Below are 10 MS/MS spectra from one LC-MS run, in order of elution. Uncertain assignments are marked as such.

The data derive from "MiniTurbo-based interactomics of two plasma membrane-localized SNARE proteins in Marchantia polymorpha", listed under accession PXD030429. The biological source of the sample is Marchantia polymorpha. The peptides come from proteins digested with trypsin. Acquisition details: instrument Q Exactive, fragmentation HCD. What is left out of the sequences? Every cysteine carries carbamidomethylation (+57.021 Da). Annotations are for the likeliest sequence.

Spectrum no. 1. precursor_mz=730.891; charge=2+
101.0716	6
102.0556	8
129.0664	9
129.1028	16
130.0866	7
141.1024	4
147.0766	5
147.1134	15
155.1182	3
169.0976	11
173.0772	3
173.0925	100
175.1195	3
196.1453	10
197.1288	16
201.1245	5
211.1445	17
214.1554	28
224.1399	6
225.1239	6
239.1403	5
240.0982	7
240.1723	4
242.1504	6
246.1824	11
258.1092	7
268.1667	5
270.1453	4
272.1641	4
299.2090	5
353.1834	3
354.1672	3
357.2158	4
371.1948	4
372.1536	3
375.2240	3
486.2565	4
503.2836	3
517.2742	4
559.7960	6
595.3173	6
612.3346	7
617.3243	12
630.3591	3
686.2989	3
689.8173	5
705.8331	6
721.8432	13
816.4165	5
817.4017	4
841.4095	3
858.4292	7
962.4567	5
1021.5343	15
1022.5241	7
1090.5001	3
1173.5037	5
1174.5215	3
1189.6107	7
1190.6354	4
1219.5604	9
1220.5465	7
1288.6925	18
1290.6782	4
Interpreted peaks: y2+ at 173.0925, y3+ at 272.1641, b3+ at 299.2090, b6+ at 612.3346, b11+ at 1021.5343, b12++ at 559.7960, b13+ at 1189.6107, b13++ at 595.3173, b14+ at 1288.6925, b2-NH3+ at 211.1445, internal VAP at 268.1667, internal APT at 270.1453, internal PSPA at 353.1834
Putative peptide: KVAPTDGPSPAPAVPG
Estimated confidence: 0.80
Neutral mass: 1459.767 Da

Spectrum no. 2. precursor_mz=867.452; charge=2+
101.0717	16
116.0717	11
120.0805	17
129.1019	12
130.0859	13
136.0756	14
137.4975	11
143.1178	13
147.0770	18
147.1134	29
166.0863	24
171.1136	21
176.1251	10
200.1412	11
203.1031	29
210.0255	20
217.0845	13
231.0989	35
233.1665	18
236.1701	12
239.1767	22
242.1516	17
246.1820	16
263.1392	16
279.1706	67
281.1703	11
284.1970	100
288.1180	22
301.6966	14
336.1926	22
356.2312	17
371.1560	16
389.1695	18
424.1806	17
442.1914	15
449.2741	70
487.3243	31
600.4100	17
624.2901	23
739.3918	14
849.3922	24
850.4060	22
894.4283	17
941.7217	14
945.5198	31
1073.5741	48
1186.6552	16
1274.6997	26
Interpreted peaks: y1+ at 147.1134, y2+ at 246.1820, y4+ at 487.3243, y5+ at 600.4100, y8+ at 945.5198, y9+ at 1073.5741, y10+ at 1186.6552, b2+ at 231.0989, b3+ at 288.1180, b4+ at 389.1695, y1-H2O+ at 129.1019, y1-NH3+ at 130.0859, y3-H2O+ at 356.2312, b4-H2O+ at 371.1560, b5-H2O+ at 442.1914, a2+ at 203.1031, immonium Q at 101.0717
Putative peptide: TEGTASIQETDILQVK picked at isotope +1
Estimated confidence: 0.99
Explained intensity: 35%
Cleavages seen: 10 of 15
Organism: Marchantia polymorpha
Neutral mass: 1732.889 Da (M+1 peak)
Residues the ladder does not order: T1-E2, A5-S6, E9-D11, L13-Q14

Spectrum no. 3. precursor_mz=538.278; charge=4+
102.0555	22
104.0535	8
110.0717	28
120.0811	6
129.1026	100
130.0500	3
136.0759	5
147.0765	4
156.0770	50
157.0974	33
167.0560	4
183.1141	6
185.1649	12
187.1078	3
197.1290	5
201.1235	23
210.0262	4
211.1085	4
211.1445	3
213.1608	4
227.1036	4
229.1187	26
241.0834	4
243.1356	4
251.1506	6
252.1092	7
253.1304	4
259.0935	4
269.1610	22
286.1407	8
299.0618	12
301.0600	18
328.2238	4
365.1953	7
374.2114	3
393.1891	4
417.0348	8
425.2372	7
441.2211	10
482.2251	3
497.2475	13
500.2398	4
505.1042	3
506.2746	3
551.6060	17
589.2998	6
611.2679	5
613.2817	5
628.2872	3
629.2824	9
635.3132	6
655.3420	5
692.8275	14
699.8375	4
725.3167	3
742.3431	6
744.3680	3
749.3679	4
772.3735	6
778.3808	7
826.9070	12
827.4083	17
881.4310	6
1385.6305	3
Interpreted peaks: y1+ at 156.0770, y2+ at 269.1610, y6+ at 655.3420, y8+ at 881.4310, y8++ at 441.2211, y14++ at 778.3808, y15++ at 826.9070, y15+++ at 551.6060, y16+++ at 589.2998, b2+ at 157.0974, b3+ at 286.1407, y2-H2O+ at 251.1506, a2+ at 129.1026, internal SL-H2O at 183.1141, internal VL-CO at 185.1649, internal SL at 201.1235, internal VE-H2O at 211.1085, internal LP at 211.1445, internal VL at 213.1608, internal PE at 227.1036, internal VE at 229.1187, internal IE at 243.1356, internal PSAH at 393.1891, internal PSAHI at 506.2746, internal PESLAD at 613.2817, internal PSAHIE at 635.3132, immonium E at 102.0555, immonium H at 110.0717, y15++ isotope at 827.4083
Putative peptide: GVEVLPSAHIEHPESLADLH
Estimated confidence: 0.90
Explained intensity: 69%
Cleavages seen: 9 of 19
Neutral mass: 2149.083 Da
Termini: one end was not made by the enzyme
Residues the ladder does not order: G1-V2, S7-H12, P13-E14, S15-D18

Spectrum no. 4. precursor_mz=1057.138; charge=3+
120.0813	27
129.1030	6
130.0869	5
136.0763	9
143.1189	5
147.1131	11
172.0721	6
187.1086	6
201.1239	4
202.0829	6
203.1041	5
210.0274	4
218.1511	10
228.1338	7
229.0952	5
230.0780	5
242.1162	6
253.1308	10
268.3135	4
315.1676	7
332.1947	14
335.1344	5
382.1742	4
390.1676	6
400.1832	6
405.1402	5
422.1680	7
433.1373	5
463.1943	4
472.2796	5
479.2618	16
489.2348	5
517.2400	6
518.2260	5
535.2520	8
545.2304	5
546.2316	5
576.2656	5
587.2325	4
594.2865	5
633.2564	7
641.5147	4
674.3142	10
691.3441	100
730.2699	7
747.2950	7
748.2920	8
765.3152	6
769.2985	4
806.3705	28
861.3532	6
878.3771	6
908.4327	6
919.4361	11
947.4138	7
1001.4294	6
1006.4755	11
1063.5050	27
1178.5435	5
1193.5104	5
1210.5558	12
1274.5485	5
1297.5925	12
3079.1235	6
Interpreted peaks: y1+ at 147.1131, y2+ at 218.1511, y3+ at 332.1947, y4+ at 479.2618, y5+ at 594.2865, y6+ at 691.3441, y7+ at 806.3705, y8+ at 919.4361, y9+ at 1006.4755, y10+ at 1063.5050, y11+ at 1210.5558, y12+ at 1297.5925, b4+ at 400.1832, b7+ at 765.3152, b8+ at 878.3771, y1-H2O+ at 129.1030, y1-NH3+ at 130.0869, y6-NH3+ at 674.3142, y25-NH3++ at 1193.5104, b4-H2O+ at 382.1742, b5-H2O+ at 545.2304, b6-NH3+ at 633.2564, b7-H2O+ at 747.2950, b7-NH3+ at 748.2920, b8-NH3+ at 861.3532, b9-H2O+ at 947.4138, a2+ at 201.1239, a3+ at 315.1676, internal NG at 172.0721, internal NS at 202.0829, internal NN at 229.0952, internal DN at 230.0780, internal NGY at 335.1344, internal NGYS at 422.1680, immonium F at 120.0813, immonium Y at 136.0763, b5-H2O+ isotope at 546.2316
Putative peptide: IDNGYSDLSASGGGGFGNNSSFGSLDPDFNAK picked at isotope +2
Estimated confidence: 0.85
Explained intensity: 75%
Cleavages seen: 15 of 31
Neutral mass: 3168.392 Da (M+2 peak)
Residues the ladder does not order: I1-G4, Y5-D7, S9-S20

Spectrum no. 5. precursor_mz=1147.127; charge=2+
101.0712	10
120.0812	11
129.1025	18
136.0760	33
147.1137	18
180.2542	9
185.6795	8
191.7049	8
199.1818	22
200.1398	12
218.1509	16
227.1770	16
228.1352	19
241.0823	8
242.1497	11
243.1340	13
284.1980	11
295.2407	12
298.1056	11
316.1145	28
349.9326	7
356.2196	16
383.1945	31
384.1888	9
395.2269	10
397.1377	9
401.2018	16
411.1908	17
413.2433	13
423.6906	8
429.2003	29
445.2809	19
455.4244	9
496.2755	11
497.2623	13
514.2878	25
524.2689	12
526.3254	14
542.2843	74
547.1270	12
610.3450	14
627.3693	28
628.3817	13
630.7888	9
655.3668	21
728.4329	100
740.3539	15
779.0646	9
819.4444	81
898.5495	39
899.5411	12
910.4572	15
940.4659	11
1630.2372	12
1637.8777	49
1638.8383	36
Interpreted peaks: y1+ at 147.1137, y2+ at 218.1509, y4+ at 445.2809, y7+ at 728.4329, y9+ at 898.5495, y16+ at 1637.8777, y16++ at 819.4444, b2+ at 227.1770, b3+ at 356.2196, b5+ at 542.2843, b6+ at 655.3668, y1-H2O+ at 129.1025, y2-H2O+ at 200.1398, b5-H2O+ at 524.2689, a2+ at 199.1818, a5+ at 514.2878, a6+ at 627.3693, internal VQ at 228.1352, internal IE at 243.1340, internal EEG-H2O at 298.1056, internal EEG at 316.1145, internal PGLD at 383.1945, internal IEEG at 429.2003, immonium Q at 101.0712
Putative peptide: IIEEGLPGLDEEVGLPSVQVAK picked at isotope +1
Estimated confidence: 0.90
Explained intensity: 64%
Cleavages seen: 9 of 21
Organism: Marchantia polymorpha
Neutral mass: 2292.239 Da (M+1 peak)
Residues the ladder does not order: E4-G5, P7-V13, G14-L15, P16-V18, Q19-V20

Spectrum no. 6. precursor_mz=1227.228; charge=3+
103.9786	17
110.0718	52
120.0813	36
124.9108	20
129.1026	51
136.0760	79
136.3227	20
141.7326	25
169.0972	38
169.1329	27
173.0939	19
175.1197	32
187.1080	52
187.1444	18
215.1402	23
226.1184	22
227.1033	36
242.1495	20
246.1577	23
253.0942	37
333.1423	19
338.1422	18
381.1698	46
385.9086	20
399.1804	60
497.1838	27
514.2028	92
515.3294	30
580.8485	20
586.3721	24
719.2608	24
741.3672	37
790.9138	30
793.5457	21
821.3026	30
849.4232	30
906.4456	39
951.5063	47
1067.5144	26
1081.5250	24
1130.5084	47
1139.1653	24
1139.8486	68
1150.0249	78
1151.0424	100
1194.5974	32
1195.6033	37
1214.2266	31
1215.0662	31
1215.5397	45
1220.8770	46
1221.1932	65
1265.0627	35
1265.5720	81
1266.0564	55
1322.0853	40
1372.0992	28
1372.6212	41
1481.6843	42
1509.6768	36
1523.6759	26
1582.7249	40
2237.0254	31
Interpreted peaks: y1+ at 175.1197, y2+ at 246.1577, y5+ at 515.3294, y6+ at 586.3721, y9+ at 951.5063, y14++ at 741.3672, y15++ at 790.9138, y21++ at 1150.0249, y23++ at 1265.0627, b3+ at 399.1804, b4+ at 514.2028, b6+ at 821.3026, b3-H2O+ at 381.1698, b4-NH3+ at 497.1838, b9-H2O+ at 1130.5084, immonium H at 110.0718, immonium F at 120.0813, immonium Y at 136.0760, y23++ isotope at 1265.5720
Putative peptide: NFHDFCLTITEPEFDDDVTGEKDAYMAGVLAR picked at isotope +3
Estimated confidence: 0.90
Explained intensity: 37%
Cleavages seen: 12 of 31
Organism: Marchantia polymorpha
Neutral mass: 3678.662 Da (M+3 peak)
Residues the ladder does not order: N1-H3, F5-C6, L7-I9, T10-E11, P12-D17, T19-D23, A24-M26, G28-L30

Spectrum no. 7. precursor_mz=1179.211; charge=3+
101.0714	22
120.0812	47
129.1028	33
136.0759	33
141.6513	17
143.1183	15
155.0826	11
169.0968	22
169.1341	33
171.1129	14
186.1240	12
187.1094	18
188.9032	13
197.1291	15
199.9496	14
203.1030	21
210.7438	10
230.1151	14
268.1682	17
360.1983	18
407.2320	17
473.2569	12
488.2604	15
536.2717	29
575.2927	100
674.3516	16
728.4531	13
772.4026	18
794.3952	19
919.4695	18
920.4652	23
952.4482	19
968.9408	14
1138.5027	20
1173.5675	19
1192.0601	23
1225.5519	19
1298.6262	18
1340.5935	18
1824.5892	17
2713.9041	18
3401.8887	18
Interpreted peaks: y3+ at 360.1983, y4+ at 488.2604, y5+ at 575.2927, y6+ at 674.3516, y8+ at 952.4482, y10+ at 1225.5519, y11+ at 1340.5935, b2+ at 186.1240, b5+ at 473.2569, b8+ at 772.4026, b9+ at 919.4695, b2-NH3+ at 169.0968, internal VS at 187.1094, internal TQ at 230.1151, immonium Q at 101.0714, immonium F at 120.0812, immonium Y at 136.0759
Putative peptide: GKGMVDALFQGATGM[Oxidation]GTQNAIMN[Deamidated]SWDYVSQGQR
Estimated confidence: 0.75
Could also be: GKGMVDALFQGATGMGTQNAIM[Oxidation]NSWDYVSQGQR picked at isotope +1 (0.10)
Neutral mass: 3534.611 Da

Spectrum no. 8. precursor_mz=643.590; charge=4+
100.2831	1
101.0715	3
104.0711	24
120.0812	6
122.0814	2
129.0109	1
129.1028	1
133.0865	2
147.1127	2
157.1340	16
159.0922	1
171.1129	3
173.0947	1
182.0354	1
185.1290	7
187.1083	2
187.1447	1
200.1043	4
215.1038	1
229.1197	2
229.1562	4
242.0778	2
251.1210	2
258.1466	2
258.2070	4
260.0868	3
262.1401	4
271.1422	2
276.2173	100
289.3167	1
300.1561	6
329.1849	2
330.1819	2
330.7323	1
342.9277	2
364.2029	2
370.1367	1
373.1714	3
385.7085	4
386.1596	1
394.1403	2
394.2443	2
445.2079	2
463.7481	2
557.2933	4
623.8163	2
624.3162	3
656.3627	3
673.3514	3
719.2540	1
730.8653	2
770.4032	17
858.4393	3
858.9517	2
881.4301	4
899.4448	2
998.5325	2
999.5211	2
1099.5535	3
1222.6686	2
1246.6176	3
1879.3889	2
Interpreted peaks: y1+ at 147.1127, y2+ at 262.1401, y6+ at 673.3514, y7+ at 770.4032, y7++ at 385.7085, y8+ at 899.4448, y9+ at 998.5325, y10+ at 1099.5535, y11+ at 1246.6176, y11++ at 623.8163, y13++ at 730.8653, y16++ at 858.4393, b2+ at 185.1290, b3+ at 300.1561, b6+ at 557.2933, b7+ at 656.3627, y1-H2O+ at 129.1028, y8-H2O+ at 881.4301, a2+ at 157.1340, internal DSG-H2O at 242.0778, internal SGI at 258.1466, internal DSG at 260.0868, internal AQA at 271.1422, internal LDSG at 373.1714, internal PPAK at 394.2443, immonium Q at 101.0715, immonium F at 120.0812, y11++ isotope at 624.3162
Putative peptide: ALDSGIVAQAALDVFTVEPPAKDDK picked at isotope +1
Estimated confidence: 0.99
Explained intensity: 38%
Cleavages seen: 14 of 24
Organism: Marchantia polymorpha
Neutral mass: 2570.331 Da (M+1 peak)
Residues the ladder does not order: A1-L2, S4-I6, A8-Q9, A10-L12, D13-V14, P20-D23

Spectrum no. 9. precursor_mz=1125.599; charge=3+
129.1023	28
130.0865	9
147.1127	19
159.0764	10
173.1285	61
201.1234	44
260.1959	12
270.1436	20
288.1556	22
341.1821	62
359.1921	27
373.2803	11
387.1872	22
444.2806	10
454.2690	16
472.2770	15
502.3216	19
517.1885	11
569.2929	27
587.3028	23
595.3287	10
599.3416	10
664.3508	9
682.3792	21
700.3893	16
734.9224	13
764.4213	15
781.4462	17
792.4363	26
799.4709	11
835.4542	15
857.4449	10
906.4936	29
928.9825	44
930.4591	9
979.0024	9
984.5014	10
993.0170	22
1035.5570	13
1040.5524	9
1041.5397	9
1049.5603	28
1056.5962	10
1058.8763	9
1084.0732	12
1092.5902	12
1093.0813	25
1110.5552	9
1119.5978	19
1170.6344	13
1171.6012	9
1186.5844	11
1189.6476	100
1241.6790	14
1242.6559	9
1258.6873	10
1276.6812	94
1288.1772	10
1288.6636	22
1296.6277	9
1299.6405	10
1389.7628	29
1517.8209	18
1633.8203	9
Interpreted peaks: y1+ at 147.1127, y2+ at 260.1959, y3+ at 373.2803, y4+ at 502.3216, y6+ at 764.4213, y7+ at 835.4542, y8+ at 906.4936, y10+ at 1092.5902, y11+ at 1189.6476, y11++ at 595.3287, y12+ at 1276.6812, y13+ at 1389.7628, y15+ at 1517.8209, y25++ at 1288.1772, b2+ at 201.1234, b3+ at 288.1556, b4+ at 359.1921, b5+ at 472.2770, b6+ at 587.3028, b7+ at 700.3893, b10+ at 1056.5962, b11+ at 1170.6344, b12+ at 1241.6790, b14++ at 734.9224, b15++ at 792.4363, b18++ at 928.9825, b20++ at 993.0170, b21++ at 1049.5603, b22++ at 1093.0813, y1-H2O+ at 129.1023, y1-NH3+ at 130.0865, y5-H2O+ at 599.3416, b3-H2O+ at 270.1436, b4-H2O+ at 341.1821, b5-H2O+ at 454.2690, b6-H2O+ at 569.2929, b7-H2O+ at 682.3792, b8-H2O+ at 781.4462, b20-NH3++ at 984.5014, b21-H2O++ at 1040.5524, b22-H2O++ at 1084.0732, a2+ at 173.1285, a5+ at 444.2806, precursor-NH3+++ at 1119.5978, internal SA at 159.0764, internal SALD at 387.1872
Putative peptide: SISALDLVKENAKVDSADGAISPSVAAFDELLK picked at isotope +1
Estimated confidence: 0.99
Explained intensity: 86%
Cleavages seen: 24 of 32
Organism: Marchantia polymorpha
Neutral mass: 3373.775 Da (M+1 peak)
Residues the ladder does not order: S1-I2, K9-E10, K13-V14, S16-D18, G19-A20, S24-V25, F28-D29

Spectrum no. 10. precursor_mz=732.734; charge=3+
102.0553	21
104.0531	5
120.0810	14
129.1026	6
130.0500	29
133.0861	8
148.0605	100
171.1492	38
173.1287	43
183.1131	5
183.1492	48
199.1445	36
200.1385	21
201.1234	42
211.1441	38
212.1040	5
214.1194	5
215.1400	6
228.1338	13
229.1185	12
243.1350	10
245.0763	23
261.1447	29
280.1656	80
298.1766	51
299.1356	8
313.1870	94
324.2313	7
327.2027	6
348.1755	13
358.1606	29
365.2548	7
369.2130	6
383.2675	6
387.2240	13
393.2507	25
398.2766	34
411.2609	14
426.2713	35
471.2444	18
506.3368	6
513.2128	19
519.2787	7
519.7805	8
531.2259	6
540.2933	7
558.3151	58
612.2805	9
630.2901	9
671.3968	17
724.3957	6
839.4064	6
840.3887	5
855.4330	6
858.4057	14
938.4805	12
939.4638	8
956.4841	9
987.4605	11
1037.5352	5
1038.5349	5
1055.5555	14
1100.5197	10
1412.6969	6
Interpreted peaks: y1+ at 148.0605, y2+ at 261.1447, y3+ at 348.1755, y5+ at 558.3151, y6+ at 671.3968, b2+ at 199.1445, b3+ at 313.1870, b4+ at 426.2713, b7+ at 724.3957, b8+ at 855.4330, b9+ at 956.4841, b10+ at 1055.5555, b13+ at 1412.6969, y1-H2O+ at 130.0500, y2-H2O+ at 243.1350, y5-H2O+ at 540.2933, b9-H2O+ at 938.4805, b9-NH3+ at 939.4638, b10-H2O+ at 1037.5352, b10-NH3+ at 1038.5349, a2+ at 171.1492, a4+ at 398.2766, internal TV-CO at 173.1287, internal TV-H2O at 183.1131, internal IP-CO at 183.1492, internal NI-CO at 200.1385, internal TV at 201.1234, internal IP at 211.1441, internal PN at 212.1040, internal VN at 214.1194, internal NI at 228.1338, internal LD at 229.1185, internal DE at 245.0763, internal PIS-H2O at 280.1656, internal PIS at 298.1766, internal PNS at 299.1356, internal VNI at 327.2027, internal LDE at 358.1606, internal LPIS at 411.2609, internal LDEL at 471.2444, internal PNSMT at 531.2259, internal PNSMTV at 630.2901, immonium E at 102.0553, immonium M at 104.0531
Putative peptide: VVNIPNSMTVLDELLPISIE
Estimated confidence: 0.99
Explained intensity: 85%
Cleavages seen: 13 of 19
Organism: Marchantia polymorpha
Neutral mass: 2195.180 Da
Termini: one end was not made by the enzyme
Residues the ladder does not order: P5-S7, L11-E13, P16-I17